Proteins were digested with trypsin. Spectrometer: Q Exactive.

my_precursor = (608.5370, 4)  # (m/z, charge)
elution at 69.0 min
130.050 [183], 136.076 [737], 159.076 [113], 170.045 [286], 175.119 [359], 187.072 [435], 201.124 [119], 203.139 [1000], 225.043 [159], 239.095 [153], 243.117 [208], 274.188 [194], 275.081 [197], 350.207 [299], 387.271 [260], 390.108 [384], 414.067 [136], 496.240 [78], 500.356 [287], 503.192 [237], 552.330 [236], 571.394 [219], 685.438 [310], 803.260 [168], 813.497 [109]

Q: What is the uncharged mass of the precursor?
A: The m/z less the proton mass (1.00728), all multiplied by 4, is 2430.119 Da.

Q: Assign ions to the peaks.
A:
136.076 imm. Y
159.076 internal-GE-CO
175.119 y1
187.072 internal-GE
274.188 y2
275.081 b2
387.271 y3
390.108 b3
500.356 y4
503.192 b4
571.394 y5
685.438 y6
813.497 y7

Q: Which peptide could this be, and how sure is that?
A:
#1 NC(+57.02)DLFEEVGEYDFQNALIVR [secure]